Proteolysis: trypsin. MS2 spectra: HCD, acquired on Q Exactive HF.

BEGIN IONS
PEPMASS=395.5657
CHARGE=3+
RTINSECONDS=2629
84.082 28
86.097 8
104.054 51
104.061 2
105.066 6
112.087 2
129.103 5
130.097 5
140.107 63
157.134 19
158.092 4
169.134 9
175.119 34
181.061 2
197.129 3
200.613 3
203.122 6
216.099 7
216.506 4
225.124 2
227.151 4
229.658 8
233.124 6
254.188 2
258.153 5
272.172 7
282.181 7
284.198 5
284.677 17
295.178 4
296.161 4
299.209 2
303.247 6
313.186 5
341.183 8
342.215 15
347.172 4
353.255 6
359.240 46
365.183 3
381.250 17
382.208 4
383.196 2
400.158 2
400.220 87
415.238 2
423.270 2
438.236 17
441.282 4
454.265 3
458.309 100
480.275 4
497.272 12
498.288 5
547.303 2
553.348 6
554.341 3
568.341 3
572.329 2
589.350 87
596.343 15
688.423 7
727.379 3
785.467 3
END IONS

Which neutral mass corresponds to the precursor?
The expression (m/z − 1.00728) × 3 evaluates to 1183.675 Da.

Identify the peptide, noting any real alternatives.
SQK[+56.0262]PVMVK[+56.0262]R (probable, 90%)

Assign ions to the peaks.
[(458.309, "y3"), (589.350, "y4"), (400.220, "b3"), (104.054, "imm. M"), (359.240, "y2"), (175.119, "y1"), (381.250, "K[+56.0262]PV internal"), (596.343, "b5"), (342.215, "y2-NH3"), (497.272, "b4"), (169.134, "PV-CO internal"), (229.658, "y3 2+"), (216.099, "b2"), (282.181, "K[+56.0262]P internal"), (688.423, "y5"), (284.198, "VK[+56.0262] internal"), (313.186, "QK[+56.0262] internal"), (158.092, "y1-NH3"), (382.208, "b3-H2O"), (295.178, "y4 2+"), (441.282, "y3-NH3"), (785.467, "y6"), (197.129, "PV internal"), (727.379, "b6"), (200.613, "b3 2+"), (572.329, "y4-NH3"), (383.196, "b3-NH3"), (112.087, "imm. R-NH3"), (415.238, "MVK[+56.0262] internal"), (254.188, "K[+56.0262]P-CO internal")]

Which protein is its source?
Large ribosomal subunit protein eL28 (RPL28, P46779), residues 120 to 128.

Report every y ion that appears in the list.
y1, y2, y3, y4, y5 and y6.